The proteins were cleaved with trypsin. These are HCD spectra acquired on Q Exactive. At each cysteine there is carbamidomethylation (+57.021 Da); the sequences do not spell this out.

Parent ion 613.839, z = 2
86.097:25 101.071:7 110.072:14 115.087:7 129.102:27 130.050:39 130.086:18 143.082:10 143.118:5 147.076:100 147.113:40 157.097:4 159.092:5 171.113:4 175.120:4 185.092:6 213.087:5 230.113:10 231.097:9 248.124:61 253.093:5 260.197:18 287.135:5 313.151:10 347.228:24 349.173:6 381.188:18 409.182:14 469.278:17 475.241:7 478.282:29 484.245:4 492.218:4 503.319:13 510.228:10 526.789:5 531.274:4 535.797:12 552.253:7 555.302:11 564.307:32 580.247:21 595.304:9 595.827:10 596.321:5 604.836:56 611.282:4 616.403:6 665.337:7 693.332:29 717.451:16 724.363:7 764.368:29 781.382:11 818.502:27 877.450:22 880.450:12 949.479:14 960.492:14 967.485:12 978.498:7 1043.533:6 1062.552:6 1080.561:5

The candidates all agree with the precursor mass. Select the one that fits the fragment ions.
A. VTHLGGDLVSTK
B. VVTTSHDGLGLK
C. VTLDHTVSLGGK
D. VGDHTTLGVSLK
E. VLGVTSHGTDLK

(D)

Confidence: almost certain
Peak labels: y_1 147.113, y_2 260.197, y_3 347.228, y_5 503.319, y_6 616.403, y_7 717.451, y_8 818.502, y_9^2 478.282, y_10^2 535.797, y_11^2 564.307, b_2 157.097, b_4 409.182, b_5 510.228, b_6 611.282, b_7 724.363, b_8 781.382, b_9 880.450, b_10 967.485, b_10^2 484.245, b_11 1080.561, y_1-NH3 130.086, y_9-H2O^2 469.278, y_10-H2O^2 526.789, y_11-H2O^2 555.302, b_5-H2O 492.218, b_10-H2O 949.479, b_10-H2O^2 475.241, b_11-H2O 1062.552, a_2 129.102, a_4 381.188, precursor-H2O^2 604.836, LG-CO internal 143.118, LG internal 171.113, DH internal 253.093, L/I immonium 86.097, H immonium 110.072